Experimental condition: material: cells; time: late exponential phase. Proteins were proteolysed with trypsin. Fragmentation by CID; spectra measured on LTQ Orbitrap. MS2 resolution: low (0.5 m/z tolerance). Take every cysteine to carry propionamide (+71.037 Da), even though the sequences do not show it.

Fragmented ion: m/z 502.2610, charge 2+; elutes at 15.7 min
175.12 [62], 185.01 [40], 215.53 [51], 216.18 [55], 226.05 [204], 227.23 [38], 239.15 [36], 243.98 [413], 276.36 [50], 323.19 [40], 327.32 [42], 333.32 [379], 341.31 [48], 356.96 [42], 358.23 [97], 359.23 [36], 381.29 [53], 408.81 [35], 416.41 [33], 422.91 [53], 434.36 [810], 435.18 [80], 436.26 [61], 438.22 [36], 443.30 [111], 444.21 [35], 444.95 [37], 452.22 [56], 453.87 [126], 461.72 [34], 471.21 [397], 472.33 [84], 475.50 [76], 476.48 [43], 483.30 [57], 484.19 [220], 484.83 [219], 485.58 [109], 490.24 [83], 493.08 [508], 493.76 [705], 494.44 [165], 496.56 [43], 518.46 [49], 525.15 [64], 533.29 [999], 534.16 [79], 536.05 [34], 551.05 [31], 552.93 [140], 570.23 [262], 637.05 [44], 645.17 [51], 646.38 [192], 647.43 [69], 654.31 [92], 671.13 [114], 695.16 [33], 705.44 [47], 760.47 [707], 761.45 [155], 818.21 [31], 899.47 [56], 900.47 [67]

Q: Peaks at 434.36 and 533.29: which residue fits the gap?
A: The gap amounts to 98.93; the matching residue is valine (V) at residue mass 99.07.

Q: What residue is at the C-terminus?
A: Arginine (R).

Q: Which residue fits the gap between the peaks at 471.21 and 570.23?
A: A difference of 99.02 is observed; it matches valine (V), residue mass 99.07.

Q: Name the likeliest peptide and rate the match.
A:
- NENLVTGTR, probability 99%

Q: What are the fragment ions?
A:
y1	175.12
y3	333.32
y4	434.36
y5	533.29
y6	646.38
y7	760.47
b2	243.98
b3	358.23
b4	471.21
b5	570.23
b6	671.13
b2-18	226.05
b6-17	654.31
a2	216.18
a4	443.30
p-18^2	493.08
y4 isotope	435.18
b4 isotope	472.33
y5 isotope	534.16
y6 isotope	647.43
y7 isotope	761.45

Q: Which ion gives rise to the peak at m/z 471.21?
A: The peak at m/z 471.21 is the ion b4, which here means the first 4 residues (NENL), charge 1+.